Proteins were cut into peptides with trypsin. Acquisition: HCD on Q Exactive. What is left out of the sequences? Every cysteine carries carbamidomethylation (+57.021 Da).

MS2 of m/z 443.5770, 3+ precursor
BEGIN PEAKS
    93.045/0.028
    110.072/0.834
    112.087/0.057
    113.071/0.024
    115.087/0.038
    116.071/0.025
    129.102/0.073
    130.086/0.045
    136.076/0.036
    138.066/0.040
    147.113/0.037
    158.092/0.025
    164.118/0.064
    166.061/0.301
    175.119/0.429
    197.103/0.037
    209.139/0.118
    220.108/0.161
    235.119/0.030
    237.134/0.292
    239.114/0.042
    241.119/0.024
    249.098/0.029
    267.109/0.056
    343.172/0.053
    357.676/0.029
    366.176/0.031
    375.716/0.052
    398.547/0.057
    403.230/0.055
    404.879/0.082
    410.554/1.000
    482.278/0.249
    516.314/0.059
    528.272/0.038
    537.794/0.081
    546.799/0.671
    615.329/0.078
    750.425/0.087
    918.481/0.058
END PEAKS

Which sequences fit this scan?
VHEGRPHILDR
ID confidence: 99%

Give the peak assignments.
{"imm H": 110.072, "imm R-NH3": 112.087, "y1-NH3+": 158.092, "y1+": 175.119, "a2+": 209.139, "int(PH)": 235.119, "b2+": 237.134, "int(HE-CO)": 239.114, "int(HE-H2O)": 249.098, "int(HE)": 267.109, "int(EGR)": 343.172, "b3+": 366.176, "y6++": 375.716, "y3+": 403.230, "y10+++": 410.554, "y8++": 482.278, "y4+": 516.314, "y9-H2O++": 537.794, "y9++": 546.799, "y10++": 615.329, "y6+": 750.425}